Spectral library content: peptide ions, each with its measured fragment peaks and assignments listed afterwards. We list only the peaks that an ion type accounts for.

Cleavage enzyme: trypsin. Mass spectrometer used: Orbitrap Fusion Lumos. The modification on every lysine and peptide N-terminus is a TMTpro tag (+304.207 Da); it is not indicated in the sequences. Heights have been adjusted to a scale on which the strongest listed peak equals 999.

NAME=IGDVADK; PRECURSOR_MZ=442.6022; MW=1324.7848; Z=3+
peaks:
305.214 = 117 (whole tag)
418.298 = 203 (b1)
451.320 = 304 (y1)
475.320 = 66 (b2)
566.347 = 387 (y2)
590.346 = 999 (b3)
637.383 = 109 (y3)
689.412 = 148 (b4)
How sure: 0.99

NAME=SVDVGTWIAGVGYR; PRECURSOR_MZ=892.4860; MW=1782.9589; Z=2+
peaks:
305.214 = 94 (whole tag)
378.176 = 97 (y3-NH3)
392.246 = 218 (b1)
395.202 = 80 (y3)
491.314 = 88 (b2)
494.271 = 45 (y4)
534.266 = 47 (y5-NH3)
551.292 = 82 (y5)
606.341 = 472 (b3)
622.328 = 136 (y6)
705.410 = 124 (b4)
735.413 = 66 (y7)
762.428 = 55 (b5)
845.470 = 77 (b6-H2O)
863.479 = 187 (b6)
883.480 = 181 (precursor-H2O++)
921.489 = 98 (y8)
1021.557 = 54 (a7)
1031.545 = 51 (b7-H2O)
1049.555 = 93 (b7)
1079.562 = 269 (y10)
1162.638 = 94 (b8)
1178.629 = 999 (y11)
1293.654 = 214 (y12)
1392.722 = 140 (y13)
How sure: 0.99